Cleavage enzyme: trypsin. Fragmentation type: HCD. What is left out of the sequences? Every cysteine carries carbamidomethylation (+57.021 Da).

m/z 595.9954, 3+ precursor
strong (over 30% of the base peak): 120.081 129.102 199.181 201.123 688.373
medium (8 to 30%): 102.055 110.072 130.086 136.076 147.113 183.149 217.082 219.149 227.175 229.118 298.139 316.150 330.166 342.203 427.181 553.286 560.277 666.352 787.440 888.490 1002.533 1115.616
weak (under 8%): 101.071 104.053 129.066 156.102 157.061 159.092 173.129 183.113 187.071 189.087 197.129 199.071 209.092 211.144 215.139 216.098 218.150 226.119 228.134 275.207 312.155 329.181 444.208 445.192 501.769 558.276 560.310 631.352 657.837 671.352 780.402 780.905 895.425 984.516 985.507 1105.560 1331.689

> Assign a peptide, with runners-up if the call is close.
LLDISELNTVGAGREAK, 0.99

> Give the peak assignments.
internal GA-CO at 101.071 | imm. E at 102.055 | internal GA at 129.066 | y1-H2O at 129.102 | y1-NH3 at 130.086 | y1 at 147.113 | internal SE-CO at 189.087 | internal SE-H2O at 199.071 | a2 at 199.181 | y2-NH3 at 201.123 | internal NT at 216.098 | internal SE at 217.082 | y2 at 218.150 | b2 at 227.175 | internal LN at 228.134 | internal LD at 229.118 | internal DIS-H2O at 298.139 | internal DIS at 316.150 | y3-H2O at 329.181 | y3-NH3 at 330.166 | b3 at 342.203 | internal SELN at 444.208 | internal DISE at 445.192 | y10++ at 501.769 | y5 at 560.310 | y6 at 631.352 | y13-NH3++ at 657.837 | y13++ at 666.352 | y7 at 688.373 | y15++ at 780.402 | y15++ isotope at 780.905 | y8 at 787.440 | y9 at 888.490 | y10-H2O at 984.516 | y10-NH3 at 985.507 | y10 at 1002.533 | y11 at 1115.616 | y13 at 1331.689